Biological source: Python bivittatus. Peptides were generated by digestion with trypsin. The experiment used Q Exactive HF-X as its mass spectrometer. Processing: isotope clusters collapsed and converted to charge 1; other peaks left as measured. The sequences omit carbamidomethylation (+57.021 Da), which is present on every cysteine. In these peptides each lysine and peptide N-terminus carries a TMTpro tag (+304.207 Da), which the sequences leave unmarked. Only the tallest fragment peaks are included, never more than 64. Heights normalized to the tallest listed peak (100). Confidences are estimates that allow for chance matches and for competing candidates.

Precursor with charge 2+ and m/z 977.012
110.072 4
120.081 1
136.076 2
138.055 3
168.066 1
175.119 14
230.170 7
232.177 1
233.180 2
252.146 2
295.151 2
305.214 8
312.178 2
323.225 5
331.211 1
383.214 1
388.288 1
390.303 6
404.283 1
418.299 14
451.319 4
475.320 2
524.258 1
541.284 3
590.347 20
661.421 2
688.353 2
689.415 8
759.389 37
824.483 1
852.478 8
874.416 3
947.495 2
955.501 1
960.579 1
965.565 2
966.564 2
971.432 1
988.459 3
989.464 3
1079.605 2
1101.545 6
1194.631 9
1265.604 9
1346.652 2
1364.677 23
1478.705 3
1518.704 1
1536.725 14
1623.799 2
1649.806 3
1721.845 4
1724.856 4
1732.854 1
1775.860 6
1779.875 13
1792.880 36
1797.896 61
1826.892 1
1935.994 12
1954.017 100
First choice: LGDVYINDAFGTAHR - secure
Molecular formula: C81[13C]7H134N22[15N]2O26
Monoisotopic mass: 1952.0077 Da
Matched intensity: 35%
Bond coverage: 13 of 14
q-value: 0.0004
Order not fixed by the main ion series: G11-T12
Interpreted peaks: 110.072 is immonium H; 120.081 is immonium F; 136.076 is immonium Y; 175.119 is y1+; 295.151 is y2-NH3+; 305.214 is intact tag; 312.178 is y2+; 383.214 is y3+; 390.303 is a1+; 418.299 is b1+; 475.320 is b2+; 524.258 is y5-NH3+; 541.284 is y5+; 590.347 is b3+; 661.421 is a4+; 688.353 is y6+; 689.415 is b4+; 759.389 is y7+; 824.483 is a5+; 852.478 is b5+; 874.416 is y8+; 965.565 is b6+; 971.432 is y9-NH3+; 988.459 is y9+; 989.464 is y9+ isotope; 1079.605 is b7+; 1101.545 is y10+; 1194.631 is b8+; 1346.652 is y12-NH3+; 1478.705 is y13+; 1518.704 is y14-NH3+